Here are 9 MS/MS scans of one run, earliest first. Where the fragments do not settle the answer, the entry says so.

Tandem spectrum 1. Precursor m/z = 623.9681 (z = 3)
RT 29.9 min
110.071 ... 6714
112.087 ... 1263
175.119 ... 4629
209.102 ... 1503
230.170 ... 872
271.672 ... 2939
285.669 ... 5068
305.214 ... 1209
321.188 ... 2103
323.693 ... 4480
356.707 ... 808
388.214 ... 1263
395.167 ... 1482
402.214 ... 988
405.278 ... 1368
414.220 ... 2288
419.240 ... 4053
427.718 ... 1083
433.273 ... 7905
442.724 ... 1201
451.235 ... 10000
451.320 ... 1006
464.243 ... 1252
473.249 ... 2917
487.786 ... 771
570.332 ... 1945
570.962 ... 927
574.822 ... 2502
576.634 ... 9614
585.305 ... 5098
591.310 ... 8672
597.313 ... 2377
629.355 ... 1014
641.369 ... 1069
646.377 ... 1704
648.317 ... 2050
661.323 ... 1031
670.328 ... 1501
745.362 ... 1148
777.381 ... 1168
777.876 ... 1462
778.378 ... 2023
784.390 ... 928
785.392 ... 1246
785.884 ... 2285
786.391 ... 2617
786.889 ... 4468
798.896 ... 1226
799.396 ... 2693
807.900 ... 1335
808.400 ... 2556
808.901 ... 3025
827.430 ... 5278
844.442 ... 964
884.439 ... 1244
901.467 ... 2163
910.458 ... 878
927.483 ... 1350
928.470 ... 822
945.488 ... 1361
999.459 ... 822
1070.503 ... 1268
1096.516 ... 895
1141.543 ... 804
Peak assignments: 175.119: y1+ +R | 419.240: y3+ +PF | 646.377: y5+ +AR | 323.693: y5++ | 388.214: y6++ +E | 433.273: b1+ +[TMTpro]-Q | 570.332: b2+ +H | 285.669: b2++ | 641.369: b3+ +A | 321.188: b3++ | 356.707: b4++ +A | 827.430: b5+ +D | 414.220: b5++ | 402.214: y3-NH3+ | 629.355: y5-NH3+ | 844.442: y7-H3PO4+ | 945.488: y8-H3PO4+ | 473.249: y8-H3PO4++ | 670.328: y12-H3PO4++ | 405.278: a1+ | 591.310: precursor-H3PO4+++ | 209.102: int(HA) | 395.167: int(HAAD) | 110.071: Imm-H | 112.087: Imm-R-NH3 | 305.214: intact tag
Ranked matches:
* [TMTpro]-QHAADTS[Phospho]EARPFR (fairly confident)
PTMs: a TMTpro tag on the N-terminus and phosphorylation on S7
Elemental formula: C70[13C]7H122N23[15N]2O27P
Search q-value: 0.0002

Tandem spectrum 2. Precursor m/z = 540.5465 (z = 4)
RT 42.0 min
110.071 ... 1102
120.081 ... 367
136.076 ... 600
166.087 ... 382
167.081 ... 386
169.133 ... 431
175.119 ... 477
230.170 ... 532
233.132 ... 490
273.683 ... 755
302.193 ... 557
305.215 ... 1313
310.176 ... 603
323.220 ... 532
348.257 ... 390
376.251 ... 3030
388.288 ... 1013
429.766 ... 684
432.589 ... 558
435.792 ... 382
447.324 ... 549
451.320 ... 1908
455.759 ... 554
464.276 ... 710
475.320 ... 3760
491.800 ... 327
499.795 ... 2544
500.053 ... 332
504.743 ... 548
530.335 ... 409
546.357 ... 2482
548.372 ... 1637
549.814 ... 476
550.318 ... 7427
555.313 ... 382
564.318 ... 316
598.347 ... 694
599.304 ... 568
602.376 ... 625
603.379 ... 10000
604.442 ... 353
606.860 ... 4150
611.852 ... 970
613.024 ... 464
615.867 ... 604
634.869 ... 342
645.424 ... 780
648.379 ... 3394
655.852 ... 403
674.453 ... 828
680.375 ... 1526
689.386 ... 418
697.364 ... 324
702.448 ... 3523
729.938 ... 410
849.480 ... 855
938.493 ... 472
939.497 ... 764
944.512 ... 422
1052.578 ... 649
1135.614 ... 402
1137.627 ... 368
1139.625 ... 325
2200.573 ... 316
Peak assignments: 451.320: y1+ +K[TMTpro] | 429.766: y4++ +HNR | 599.304: y7++ +TAS[Phospho] | 655.852: y8++ +I | 376.251: b1+ +[TMTpro]-A | 475.320: b2+ +V | 546.357: b3+ +A | 603.379: b4+ +G | 702.448: b5+ +V | 849.480: b6+ +M[Oxidation] | 464.276: y5-H3PO4++ | 499.795: y6-H3PO4++ | 550.318: y7-H3PO4++ | 606.860: y8-H3PO4++ | 680.375: y9-H3PO4++ | 348.257: a1+ | 447.324: a2+ | 674.453: a5+ | 110.071: Imm-H | 305.215: intact tag
Ranked matches:
* [TMTpro]-AVAGVM[Oxidation]ITAS[Phospho]HNRK[TMTpro] (confident)
PTMs: a TMTpro tag on the N-terminus, oxidation on M6, phosphorylation on S10 and a TMTpro tag on K14
Elemental formula: C77[13C]14H158N23[15N]4O28PS

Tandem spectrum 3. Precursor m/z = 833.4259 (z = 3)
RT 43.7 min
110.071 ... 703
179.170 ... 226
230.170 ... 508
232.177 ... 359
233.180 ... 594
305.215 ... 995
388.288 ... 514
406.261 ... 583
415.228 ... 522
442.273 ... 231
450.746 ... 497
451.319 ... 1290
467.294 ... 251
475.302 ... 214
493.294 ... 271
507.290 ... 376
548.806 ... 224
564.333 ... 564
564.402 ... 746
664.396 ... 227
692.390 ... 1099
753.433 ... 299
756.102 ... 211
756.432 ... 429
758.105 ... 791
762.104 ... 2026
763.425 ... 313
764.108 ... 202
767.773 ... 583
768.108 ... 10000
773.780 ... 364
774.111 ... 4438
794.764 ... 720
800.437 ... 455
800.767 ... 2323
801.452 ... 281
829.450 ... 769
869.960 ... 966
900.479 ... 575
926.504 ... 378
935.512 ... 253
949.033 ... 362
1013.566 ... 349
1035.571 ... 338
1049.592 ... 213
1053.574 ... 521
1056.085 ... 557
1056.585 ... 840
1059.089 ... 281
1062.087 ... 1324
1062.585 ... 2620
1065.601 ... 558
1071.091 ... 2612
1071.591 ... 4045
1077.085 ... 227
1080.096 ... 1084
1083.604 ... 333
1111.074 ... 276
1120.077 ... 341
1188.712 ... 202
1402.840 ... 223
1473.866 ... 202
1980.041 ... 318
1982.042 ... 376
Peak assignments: 451.319: y1+ +K[TMTpro] | 564.402: y2+ +L | 406.261: b1+ +[TMTpro]-T | 493.294: b2+ +S | 564.333: b3+ +A | 692.390: b4+ +Q | 829.450: b5+ +H | 415.228: b5++ | 900.479: b6+ +A | 450.746: b6++ | 1013.566: b7+ +L | 507.290: b7++ | 467.294: y6-H3PO4++ | 548.806: b8-H3PO4++ | 763.425: b12-H3PO4++ | 664.396: a4+ | 801.452: a5+ | 800.767: precursor-H3PO4+++ | 110.071: Imm-H | 305.215: intact tag
Ranked matches:
* [TMTpro]-TSAQHALT[Phospho]SVSRGSS[Phospho]LK[TMTpro] (tentative)
* [TMTpro]-TSAQHALT[Phospho]SVSRGS[Phospho]SLK[TMTpro] (doubtful)
* [TMTpro]-TSAQHALTSVS[Phospho]RGSS[Phospho]LK[TMTpro] (doubtful)
* [TMTpro]-TSAQHALTSVS[Phospho]RGS[Phospho]SLK[TMTpro] (doubtful)

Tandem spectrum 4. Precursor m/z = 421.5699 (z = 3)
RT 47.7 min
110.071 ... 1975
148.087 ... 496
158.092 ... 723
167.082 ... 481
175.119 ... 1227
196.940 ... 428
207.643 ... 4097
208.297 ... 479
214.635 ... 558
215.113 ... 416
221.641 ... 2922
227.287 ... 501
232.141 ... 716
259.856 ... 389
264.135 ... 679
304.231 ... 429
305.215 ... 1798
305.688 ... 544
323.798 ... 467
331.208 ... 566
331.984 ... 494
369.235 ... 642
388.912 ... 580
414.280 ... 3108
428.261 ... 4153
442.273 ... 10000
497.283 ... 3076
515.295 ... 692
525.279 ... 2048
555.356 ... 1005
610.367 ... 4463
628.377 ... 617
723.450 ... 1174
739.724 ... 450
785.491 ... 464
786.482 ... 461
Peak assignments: 175.119: y1+ +R | 232.141: y2+ +G | 331.208: y3+ +V | 428.261: y4+ +P | 214.635: y4++ | 442.273: b1+ +[TMTpro]-H | 221.641: b1++ | 555.356: b2+ +L | 158.092: y1-NH3+ | 215.113: y2-NH3+ | 497.283: y5-H3PO4+ | 610.367: y6-H3PO4+ | 305.688: y6-H3PO4++ | 723.450: y7-H3PO4+ | 369.235: b4-H3PO4++ | 414.280: a1+ | 388.912: precursor-H3PO4+++ | 110.071: Imm-H | 305.215: intact tag
Ranked matches:
* [TMTpro]-HLLS[Phospho]PVGR (confident)
PTMs: a TMTpro tag on the N-terminus and phosphorylation on S4
Elemental formula: C47[13C]7H93N14[15N]2O16P
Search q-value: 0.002

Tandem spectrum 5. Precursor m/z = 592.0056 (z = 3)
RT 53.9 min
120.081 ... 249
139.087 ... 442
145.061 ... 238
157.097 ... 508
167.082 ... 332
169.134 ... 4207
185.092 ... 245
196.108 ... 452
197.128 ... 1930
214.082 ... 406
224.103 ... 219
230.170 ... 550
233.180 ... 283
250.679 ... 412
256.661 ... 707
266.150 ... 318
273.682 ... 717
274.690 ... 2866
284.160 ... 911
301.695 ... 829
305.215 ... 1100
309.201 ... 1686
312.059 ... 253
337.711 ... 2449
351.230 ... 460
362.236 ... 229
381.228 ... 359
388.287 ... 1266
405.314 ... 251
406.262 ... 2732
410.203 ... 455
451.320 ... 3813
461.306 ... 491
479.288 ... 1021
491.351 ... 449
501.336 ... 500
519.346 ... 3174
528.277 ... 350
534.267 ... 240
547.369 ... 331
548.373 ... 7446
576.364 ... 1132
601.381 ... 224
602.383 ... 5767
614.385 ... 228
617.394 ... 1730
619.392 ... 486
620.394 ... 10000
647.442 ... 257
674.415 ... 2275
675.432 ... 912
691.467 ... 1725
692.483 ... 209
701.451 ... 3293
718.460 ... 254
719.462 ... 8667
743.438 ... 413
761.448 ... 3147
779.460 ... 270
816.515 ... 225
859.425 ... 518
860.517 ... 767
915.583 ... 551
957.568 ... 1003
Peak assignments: 451.320: y1+ +K[TMTpro] | 548.373: y2+ +P | 274.690: y2++ | 859.425: y5+ +SGS[Phospho] | 528.277: y7++ +PV | 406.262: b1+ +[TMTpro]-T | 519.346: b2+ +I | 620.394: b3+ +T | 719.462: b4+ +V | 816.515: b5+ +P | 915.583: b6+ +V | 617.394: y3-H3PO4+ | 309.201: y3-H3PO4++ | 674.415: y4-H3PO4+ | 337.711: y4-H3PO4++ | 761.448: y5-H3PO4+ | 381.228: y5-H3PO4++ | 860.517: y6-H3PO4+ | 957.568: y7-H3PO4+ | 479.288: y7-H3PO4++ | 501.336: b2-H2O+ | 602.383: b3-H2O+ | 701.451: b4-H2O+ | 491.351: a2+ | 691.467: a4+ | 145.061: int(SG) | 169.134: int(VP-CO) | 197.128: int(VP) | 266.150: int(PVS-H2O) | 284.160: int(PVS) | 312.059: int(SGS[Phospho]) | 305.215: intact tag
Ranked matches:
* [TMTpro]-TITVPVSGS[Phospho]PK[TMTpro] (confident)
PTMs: a TMTpro tag on the N-terminus, phosphorylation on S9 and a TMTpro tag on K11
Elemental formula: C64[13C]14H135N14[15N]4O25P
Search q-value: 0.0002

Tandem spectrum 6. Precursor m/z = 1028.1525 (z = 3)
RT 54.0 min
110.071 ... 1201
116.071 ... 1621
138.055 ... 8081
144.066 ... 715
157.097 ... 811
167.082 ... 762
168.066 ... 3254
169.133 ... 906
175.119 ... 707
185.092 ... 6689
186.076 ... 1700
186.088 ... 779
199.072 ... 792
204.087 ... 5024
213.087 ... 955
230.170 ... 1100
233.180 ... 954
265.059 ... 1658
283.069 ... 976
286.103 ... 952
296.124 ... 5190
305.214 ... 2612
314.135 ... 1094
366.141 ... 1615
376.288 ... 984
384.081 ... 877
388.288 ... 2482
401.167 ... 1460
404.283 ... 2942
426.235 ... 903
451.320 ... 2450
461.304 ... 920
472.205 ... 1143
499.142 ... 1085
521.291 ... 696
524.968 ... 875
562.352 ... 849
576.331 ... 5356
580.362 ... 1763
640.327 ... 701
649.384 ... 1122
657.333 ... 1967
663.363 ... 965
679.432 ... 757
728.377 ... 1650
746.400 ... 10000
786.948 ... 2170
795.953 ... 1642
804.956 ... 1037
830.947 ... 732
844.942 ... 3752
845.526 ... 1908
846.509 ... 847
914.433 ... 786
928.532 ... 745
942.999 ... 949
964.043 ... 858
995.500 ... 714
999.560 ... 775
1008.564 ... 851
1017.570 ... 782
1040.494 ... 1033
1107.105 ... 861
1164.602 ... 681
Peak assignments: 116.071: y1+ +P | 283.069: y2+ +S[Phospho] | 499.142: y4+ +SE | 404.283: b1+ +[TMTpro]-V | 461.304: b2+ +G | 576.331: b3+ +D | 663.363: b4+ +S | 1040.494: b7+ +T[Phospho]PV | 844.942: b10++ +SEK[TMTpro] | 942.999: b12++ +PV | 1164.602: b17++ | 185.092: y2-H3PO4+ | 265.059: y2-H2O+ | 314.135: y3-H3PO4+ | 401.167: y4-H3PO4+ | 472.205: y5-H3PO4+ | 746.400: b5-H3PO4+ | 795.953: b10-H3PO4++ | 1008.564: b15-H3PO4++ | 376.288: a1+ | 995.500: precursor-H3PO4+++ | 186.088: int(AN) | 384.081: int(DST[Phospho]) | 426.235: int(PVSAA) | 562.352: int(EK[TMTpro]) | 649.384: int(SEK[TMTpro]) | 305.214: intact tag
Ranked matches:
* [TMTpro]-VGDST[Phospho]PVSEK[TMTpro]PVSAAVDANASES[Phospho]P (fairly confident)
PTMs: a TMTpro tag on the N-terminus, phosphorylation on T5, a TMTpro tag on K10 and phosphorylation on S23
Elemental formula: C112[13C]14H208N28[15N]4O52P2
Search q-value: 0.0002

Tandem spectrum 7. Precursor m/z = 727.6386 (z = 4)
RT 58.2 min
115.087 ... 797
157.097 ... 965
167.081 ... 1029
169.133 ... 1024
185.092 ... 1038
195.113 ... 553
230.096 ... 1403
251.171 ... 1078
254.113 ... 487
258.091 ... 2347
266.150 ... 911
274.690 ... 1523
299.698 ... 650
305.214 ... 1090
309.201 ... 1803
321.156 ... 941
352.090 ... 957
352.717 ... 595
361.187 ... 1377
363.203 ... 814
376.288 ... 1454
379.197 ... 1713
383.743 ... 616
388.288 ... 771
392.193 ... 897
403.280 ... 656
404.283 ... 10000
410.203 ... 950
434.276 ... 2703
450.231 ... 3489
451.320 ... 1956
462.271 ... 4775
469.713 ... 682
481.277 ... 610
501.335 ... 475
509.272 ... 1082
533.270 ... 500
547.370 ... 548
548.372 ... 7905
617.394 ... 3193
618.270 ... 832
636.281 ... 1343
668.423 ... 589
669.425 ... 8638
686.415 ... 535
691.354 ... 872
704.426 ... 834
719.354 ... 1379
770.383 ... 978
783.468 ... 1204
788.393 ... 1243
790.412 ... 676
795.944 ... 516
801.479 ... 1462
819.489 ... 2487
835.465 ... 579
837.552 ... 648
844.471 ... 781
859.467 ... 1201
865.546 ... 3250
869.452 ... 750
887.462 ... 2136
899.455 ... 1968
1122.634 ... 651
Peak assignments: 451.320: y1+ +K[TMTpro] | 548.372: y2+ +P | 274.690: y2++ | 899.455: y5+ +PSS[Phospho] | 450.231: y5++ | 404.283: b1+ +[TMTpro]-V | 501.335: b2+ +P | 669.425: b4+ +PA | 865.546: b6+ +PV | 1122.634: b8+ +PC[Carbamidomethyl] | 617.394: y3-H3PO4+ | 309.201: y3-H3PO4++ | 704.426: y4-H3PO4+ | 352.717: y4-H3PO4++ | 801.479: y5-H3PO4+ | 795.944: y14-H3PO4++ | 844.471: y15-H3PO4++ | 376.288: a1+ | 837.552: a6+ | 157.097: int(PS-CO) | 167.081: int(PS-H2O) | 185.092: int(PS) | 195.113: int(PP) | 230.096: int(PC[Carbamidomethyl]-CO) | 258.091: int(PC[Carbamidomethyl]) | 266.150: int(PPA) | 352.090: int(PSS[Phospho]) | 363.203: int(PPAP) | 379.197: int(PPPS) | 410.203: int(PGPSA) | 462.271: int(PPAPV) | 509.272: int(PGPSAV) | 533.270: int(PPPSPG) | 636.281: int(PC[Carbamidomethyl]PPPS) | 305.214: intact tag
Ranked matches:
* [TMTpro]-VPPAPVPC[Carbamidomethyl]PPPSPGPSAVPSS[Phospho]PK[TMTpro] (confident)
PTMs: a TMTpro tag on the N-terminus, carbamidomethylation on C8, phosphorylation on S21 and a TMTpro tag on K23
Elemental formula: C117[13C]14H210N27[15N]4O38PS

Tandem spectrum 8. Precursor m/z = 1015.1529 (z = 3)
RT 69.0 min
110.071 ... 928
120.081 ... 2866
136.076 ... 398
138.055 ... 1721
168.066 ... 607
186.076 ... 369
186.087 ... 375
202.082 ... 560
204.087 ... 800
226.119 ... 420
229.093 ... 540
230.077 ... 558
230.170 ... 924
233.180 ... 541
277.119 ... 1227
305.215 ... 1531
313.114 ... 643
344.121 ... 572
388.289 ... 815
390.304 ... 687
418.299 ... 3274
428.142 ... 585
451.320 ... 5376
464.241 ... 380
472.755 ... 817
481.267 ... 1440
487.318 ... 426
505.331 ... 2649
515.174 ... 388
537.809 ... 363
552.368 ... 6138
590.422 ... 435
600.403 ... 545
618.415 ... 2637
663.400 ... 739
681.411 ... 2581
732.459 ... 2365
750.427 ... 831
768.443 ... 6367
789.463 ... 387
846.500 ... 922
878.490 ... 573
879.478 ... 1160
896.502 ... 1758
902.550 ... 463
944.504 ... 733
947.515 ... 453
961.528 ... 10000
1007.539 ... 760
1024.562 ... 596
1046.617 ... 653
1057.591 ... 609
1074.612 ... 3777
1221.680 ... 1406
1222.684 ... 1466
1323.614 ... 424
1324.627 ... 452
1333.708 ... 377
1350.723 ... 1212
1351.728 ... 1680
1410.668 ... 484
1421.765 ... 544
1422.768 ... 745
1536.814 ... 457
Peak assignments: 451.320: y1+ +K[TMTpro] | 552.368: y2+ +T | 681.411: y3+ +E | 768.443: y4+ +S | 896.502: y5+ +Q | 1024.562: y6+ +Q | 418.299: b1+ +[TMTpro]-L | 505.331: b2+ +S | 618.415: b3+ +L | 732.459: b4+ +N | 846.500: b5+ +N | 961.528: b6+ +D | 1074.612: b7+ +I | 1221.680: b8+ +F | 1350.723: b9+ +E | 1421.765: b10+ +A | 663.400: y3-H2O+ | 750.427: y4-H2O+ | 878.490: y5-H2O+ | 879.478: y5-NH3+ | 1007.539: y6-NH3+ | 1410.668: y10-H3PO4+ | 487.318: b2-H2O+ | 600.403: b3-H2O+ | 944.504: b6-NH3+ | 1057.591: b7-NH3+ | 1333.708: b9-NH3+ | 390.304: a1+ | 590.422: a3+ | 1046.617: a7+ | 186.087: int(AN) | 202.082: int(NS) | 229.093: int(NN) | 230.077: int(ND) | 277.119: int(FE) | 344.121: int(NND) | 120.081: Imm-F | 305.215: intact tag | 1222.684: b8+ isotope | 1351.728: b9+ isotope | 1422.768: b10+ isotope
Ranked matches:
* [TMTpro]-LSLNNDIFEANSDS[Phospho]DQQSETK[TMTpro] (tentative)
* [TMTpro]-LSLNNDIFEANS[Phospho]DSDQQSETK[TMTpro] (tentative)

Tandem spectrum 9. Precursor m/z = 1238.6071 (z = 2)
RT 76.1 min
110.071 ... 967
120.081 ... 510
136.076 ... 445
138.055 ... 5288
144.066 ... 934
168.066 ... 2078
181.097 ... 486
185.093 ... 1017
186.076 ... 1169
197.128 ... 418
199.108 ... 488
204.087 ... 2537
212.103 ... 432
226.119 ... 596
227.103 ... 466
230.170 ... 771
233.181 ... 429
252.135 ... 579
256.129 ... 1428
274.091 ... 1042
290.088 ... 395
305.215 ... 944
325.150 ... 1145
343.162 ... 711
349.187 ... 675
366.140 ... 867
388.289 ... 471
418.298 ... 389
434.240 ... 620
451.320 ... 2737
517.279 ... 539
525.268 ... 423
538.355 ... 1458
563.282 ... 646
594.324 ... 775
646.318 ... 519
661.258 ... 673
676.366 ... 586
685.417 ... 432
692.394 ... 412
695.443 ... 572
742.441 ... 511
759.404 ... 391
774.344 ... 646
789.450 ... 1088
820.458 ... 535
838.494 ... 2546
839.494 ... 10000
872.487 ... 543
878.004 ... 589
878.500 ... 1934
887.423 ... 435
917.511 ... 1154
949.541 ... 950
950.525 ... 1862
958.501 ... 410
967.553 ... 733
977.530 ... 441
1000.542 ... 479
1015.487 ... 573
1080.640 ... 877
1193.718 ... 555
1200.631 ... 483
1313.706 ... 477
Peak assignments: 451.320: y1+ +K[TMTpro] | 538.355: y2+ +S | 685.417: y3+ +F | 742.441: y4+ +G | 839.494: y5+ +P | 967.553: y6+ +Q | 1080.640: y7+ +L | 1193.718: y8+ +L | 185.093: b2+ +[Acetyl]-AA | 256.129: b3+ +A | 343.162: b4+ +S | 949.541: y6-H2O+ | 950.525: y6-NH3+ | 878.500: y14-H3PO4++ | 325.150: b4-H2O+ | 525.268: b6-H3PO4+ | 226.119: int(QP) | 252.135: int(PPG) | 661.258: int(PPGS[Phospho]LE) | 120.081: Imm-F | 305.215: intact tag
Ranked matches:
* [Acetyl]-AAASVT[Phospho]PPGS[Phospho]LELLQPGFSK[TMTpro] (confident)
PTMs: acetylation on the N-terminus, phosphorylation on T6, phosphorylation on S10 and a TMTpro tag on K20
Elemental formula: C99[13C]7H173N23[15N]2O38P2
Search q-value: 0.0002

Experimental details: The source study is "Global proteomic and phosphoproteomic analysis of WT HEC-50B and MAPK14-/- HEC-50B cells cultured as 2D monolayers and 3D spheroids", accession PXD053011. The sample material stems from Homo sapiens. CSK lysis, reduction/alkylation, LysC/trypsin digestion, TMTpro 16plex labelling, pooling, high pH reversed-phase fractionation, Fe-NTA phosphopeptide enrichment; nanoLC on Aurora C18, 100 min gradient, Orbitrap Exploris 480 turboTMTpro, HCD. Recorded for this sample: strain: HEC-50B; material: cells; time: 12 days culture; extract: phosphopeptides (Fe-NTA enrichment); mixed conditions: wild type and MAPK14 knockout, 2D monolayer and 3D spheroid; fraction: 1. Proteolytic enzyme: trypsin. Precursors were fragmented using HCD; instrument: Orbitrap Exploris 480.